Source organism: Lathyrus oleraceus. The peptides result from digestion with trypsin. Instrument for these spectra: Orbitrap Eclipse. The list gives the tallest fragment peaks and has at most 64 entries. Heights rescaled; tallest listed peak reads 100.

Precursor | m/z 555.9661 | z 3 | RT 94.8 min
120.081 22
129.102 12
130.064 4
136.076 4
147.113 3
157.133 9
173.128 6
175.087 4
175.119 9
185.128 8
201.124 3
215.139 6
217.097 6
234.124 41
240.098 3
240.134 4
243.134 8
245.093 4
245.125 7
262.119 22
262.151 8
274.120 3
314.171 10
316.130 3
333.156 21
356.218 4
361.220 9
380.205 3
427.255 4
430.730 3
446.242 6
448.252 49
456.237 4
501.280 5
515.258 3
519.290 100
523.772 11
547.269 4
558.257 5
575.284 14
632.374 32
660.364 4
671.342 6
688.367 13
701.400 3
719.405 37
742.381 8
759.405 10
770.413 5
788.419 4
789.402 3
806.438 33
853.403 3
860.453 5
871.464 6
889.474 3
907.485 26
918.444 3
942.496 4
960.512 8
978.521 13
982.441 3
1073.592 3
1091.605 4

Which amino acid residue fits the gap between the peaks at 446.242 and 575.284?
The gap amounts to 129.042; the matching residue is glutamate (E) at residue mass 129.043.

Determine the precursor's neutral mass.
It is 1664.876 Da, since (m/z − 1.00728) × 3 gives that value.

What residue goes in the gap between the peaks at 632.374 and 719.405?
The gap is 87.031, which matches serine (S), residue mass 87.032.

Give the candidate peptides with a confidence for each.
NFALELATSSLASVSR
Certainty: 99%
Runners-up: none close

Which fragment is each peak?
* 519.290 = y5
* 448.252 = y4
* 234.124 = a2
* 719.405 = y7
* 806.438 = y8
* 632.374 = y6
* 907.485 = y9
* 120.081 = imm. F
* 262.119 = b2
* 333.156 = b3
* 575.284 = b5
* 688.367 = b6
* 978.521 = y10
* 314.171 = ALE internal
* 759.405 = b7
* 361.220 = y3
* 157.133 = AL-CO internal
* 175.119 = y1
* 243.134 = LE internal
* 960.512 = y10-H2O
* 262.151 = y2
* 742.381 = b7-NH3
* 185.128 = AL internal
* 245.125 = y2-NH3
* 173.128 = SL-CO internal
* 446.242 = b4
* 215.139 = LE-CO internal
* 671.342 = b6-NH3
* 501.280 = y5-H2O
* 558.257 = b5-NH3
* 860.453 = b8
* 427.255 = ALEL internal
* 1091.605 = y11
* 245.093 = b2-NH3
* 356.218 = LEL internal
* 316.130 = b3-NH3
* 201.124 = SL internal
* 701.400 = y7-H2O
* 889.474 = y9-H2O
* 1073.592 = y11-H2O